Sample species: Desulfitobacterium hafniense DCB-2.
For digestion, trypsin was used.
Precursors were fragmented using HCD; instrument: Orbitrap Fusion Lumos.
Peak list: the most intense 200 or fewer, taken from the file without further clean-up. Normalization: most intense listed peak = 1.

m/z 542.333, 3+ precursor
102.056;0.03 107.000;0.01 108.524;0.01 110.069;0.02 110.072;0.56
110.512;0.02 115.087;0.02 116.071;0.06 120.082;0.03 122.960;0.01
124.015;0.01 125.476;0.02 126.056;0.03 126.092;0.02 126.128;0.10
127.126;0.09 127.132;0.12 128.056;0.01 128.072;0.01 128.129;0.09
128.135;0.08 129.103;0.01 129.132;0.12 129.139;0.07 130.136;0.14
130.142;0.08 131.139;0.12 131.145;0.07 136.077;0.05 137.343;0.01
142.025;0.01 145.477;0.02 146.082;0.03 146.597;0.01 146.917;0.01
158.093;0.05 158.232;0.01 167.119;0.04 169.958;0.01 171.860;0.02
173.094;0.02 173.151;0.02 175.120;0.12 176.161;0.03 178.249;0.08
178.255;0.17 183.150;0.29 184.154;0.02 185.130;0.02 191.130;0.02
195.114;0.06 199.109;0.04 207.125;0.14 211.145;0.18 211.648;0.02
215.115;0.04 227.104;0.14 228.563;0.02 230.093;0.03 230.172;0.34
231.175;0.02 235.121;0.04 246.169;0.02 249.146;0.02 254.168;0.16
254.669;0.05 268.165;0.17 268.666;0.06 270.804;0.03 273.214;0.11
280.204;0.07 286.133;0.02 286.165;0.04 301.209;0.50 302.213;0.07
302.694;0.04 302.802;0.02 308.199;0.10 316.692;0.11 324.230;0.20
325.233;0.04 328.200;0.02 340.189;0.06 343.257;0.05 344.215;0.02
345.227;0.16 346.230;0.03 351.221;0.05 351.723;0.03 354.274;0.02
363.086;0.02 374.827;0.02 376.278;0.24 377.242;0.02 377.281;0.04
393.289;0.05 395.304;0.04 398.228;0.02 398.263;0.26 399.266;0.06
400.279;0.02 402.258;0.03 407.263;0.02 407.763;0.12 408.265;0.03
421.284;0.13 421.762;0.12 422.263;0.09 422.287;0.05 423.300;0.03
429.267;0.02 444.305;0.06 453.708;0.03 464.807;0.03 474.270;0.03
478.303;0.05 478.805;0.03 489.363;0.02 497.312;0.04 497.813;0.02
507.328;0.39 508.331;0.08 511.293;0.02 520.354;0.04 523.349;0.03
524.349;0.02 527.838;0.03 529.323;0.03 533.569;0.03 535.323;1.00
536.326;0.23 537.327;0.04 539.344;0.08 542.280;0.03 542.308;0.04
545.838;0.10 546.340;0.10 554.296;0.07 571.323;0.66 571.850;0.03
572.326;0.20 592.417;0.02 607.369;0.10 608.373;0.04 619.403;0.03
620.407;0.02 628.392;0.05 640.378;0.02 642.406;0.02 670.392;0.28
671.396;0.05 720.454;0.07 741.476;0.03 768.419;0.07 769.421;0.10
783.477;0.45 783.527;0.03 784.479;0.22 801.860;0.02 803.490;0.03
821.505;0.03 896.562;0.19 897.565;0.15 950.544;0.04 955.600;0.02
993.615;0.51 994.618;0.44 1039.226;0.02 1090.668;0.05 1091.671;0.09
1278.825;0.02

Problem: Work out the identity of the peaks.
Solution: 175.120 y1 +R, 345.227 y3 +IG, 474.270 y4 +E, 571.323 y5 +P, 286.165 y5++, 670.392 y6 +V, 783.477 y7 +L, 896.562 y8 +I, 993.615 y9 +P, 497.312 y9++, 1090.668 y10 +P, 545.838 y10++, 301.209 b1 +[TMT6plex]-A, 398.263 b2 +P, 535.323 b3 +H, 268.165 b3++, 316.692 b4++ +P, 421.762 b6++ +PI, 955.600 b7 +L, 478.303 b7++, 527.838 b8++ +V, 158.093 y1-NH3, 215.115 y2-NH3, 328.200 y3-NH3, 554.296 y5-NH3, 273.214 a1, 507.328 a3, 167.119 internal-PP-CO, 183.150 internal-PI-CO, 195.114 internal-PP, 199.109 internal-PE-CO, 207.125 internal-PH-CO, 211.145 internal-PI, 227.104 internal-PE, 235.121 internal-PH, 308.199 internal-PPI, 324.230 internal-PIL, 340.189 internal-PEI, 421.284 internal-PPIL, 423.300 internal-PILV, 520.354 internal-PPILV, 542.308 internal-PHPPI, 102.056 E immonium, 110.072 H immonium, 230.172 whole tag, 126.128 reporter ion, 127.126 reporter ion, 127.132 reporter ion, 128.129 reporter ion, 128.135 reporter ion, 129.132 reporter ion, 129.139 reporter ion, 130.136 reporter ion, 130.142 reporter ion, 131.139 reporter ion, 131.145 reporter ion, 184.154 internal-PI-CO iso1, 231.175 whole tag iso1, 268.666 b3++ iso1, 302.213 b1 iso1, 325.233 internal-PIL iso1, 346.230 y3 iso1, 399.266 b2 iso1, 422.263 b6++ iso1, 422.287 internal-PPIL iso1, 478.805 b7++ iso1, 497.813 y9++ iso1, 508.331 a3 iso1, 536.326 b3 iso1, 537.327 b3 iso2, 546.340 y10++ iso1, 572.326 y5 iso1, 671.396 y6 iso1, 784.479 y7 iso1, 897.565 y8 iso1, 994.618 y9 iso1

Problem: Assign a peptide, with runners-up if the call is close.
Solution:
- [TMT6plex]-APHPPILVPEIGR [0.99]

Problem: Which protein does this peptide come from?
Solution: AMMECR1 domain protein (Dhaf_2680, B8FW94), residues 9 to 21.

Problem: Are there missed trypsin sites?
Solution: There are none.

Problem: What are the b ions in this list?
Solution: b1, b2, b3, b4, b6, b7 and b8.

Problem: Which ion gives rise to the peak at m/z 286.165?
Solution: The ion y5++ accounts for m/z 286.165: the last 5 residues (PEIGR), charge 2+.